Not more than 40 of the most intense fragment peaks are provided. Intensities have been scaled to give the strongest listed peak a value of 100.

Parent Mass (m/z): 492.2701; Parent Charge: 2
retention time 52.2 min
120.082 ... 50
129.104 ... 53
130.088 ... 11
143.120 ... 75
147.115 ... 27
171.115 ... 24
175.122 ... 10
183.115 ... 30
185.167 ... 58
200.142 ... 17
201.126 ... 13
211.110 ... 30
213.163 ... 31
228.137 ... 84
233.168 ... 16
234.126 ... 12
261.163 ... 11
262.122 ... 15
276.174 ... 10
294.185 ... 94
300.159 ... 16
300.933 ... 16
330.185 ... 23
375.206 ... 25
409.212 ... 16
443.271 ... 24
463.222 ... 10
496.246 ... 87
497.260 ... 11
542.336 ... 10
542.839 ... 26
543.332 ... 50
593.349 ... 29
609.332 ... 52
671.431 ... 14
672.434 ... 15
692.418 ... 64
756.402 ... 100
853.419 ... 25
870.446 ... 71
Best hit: INFISDFK
Reliability: 99%
Modified residues: none; Formula: C47H70N10O13; Error: +13.5 ppm; Intensity explained: 63%; Cleavages seen: 7 of 7; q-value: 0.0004; Protein: LacI family DNA-binding transcriptional regulator (C122C_1314, A0A9Q3XST2); Location: 209-216; Observed mass: 982.526 Da; Stretches of unproven order: none
Assignments: 120.082 -> imm. F; 129.104 -> y1-H2O; 130.088 -> y1-NH3; 147.115 -> y1; 183.115 -> internal IS-H2O; 200.142 -> a2; 201.126 -> internal IS; 211.110 -> b2-NH3; 228.137 -> b2; 233.168 -> internal FI-CO; 234.126 -> internal NF-CO; 261.163 -> internal FI; 262.122 -> internal NF; 276.174 -> y2-H2O; 294.185 -> y2; 375.206 -> b3; 409.212 -> y3; 463.222 -> internal FISD; 496.246 -> y4; 609.332 -> y5; 756.402 -> y6; 853.419 -> y7-NH3; 870.446 -> y7

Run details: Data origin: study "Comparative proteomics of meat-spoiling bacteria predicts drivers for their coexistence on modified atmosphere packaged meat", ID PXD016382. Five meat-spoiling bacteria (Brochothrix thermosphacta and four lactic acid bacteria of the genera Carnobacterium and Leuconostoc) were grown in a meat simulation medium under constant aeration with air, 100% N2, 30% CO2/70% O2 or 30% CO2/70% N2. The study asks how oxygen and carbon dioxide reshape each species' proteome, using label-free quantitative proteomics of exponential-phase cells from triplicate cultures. Sample conditions: material: bacterial cells; medium: meat simulation medium; time: exponential growth phase. Digest: trypsin. Fragmentation: HCD; instrument: Q Exactive HF-X.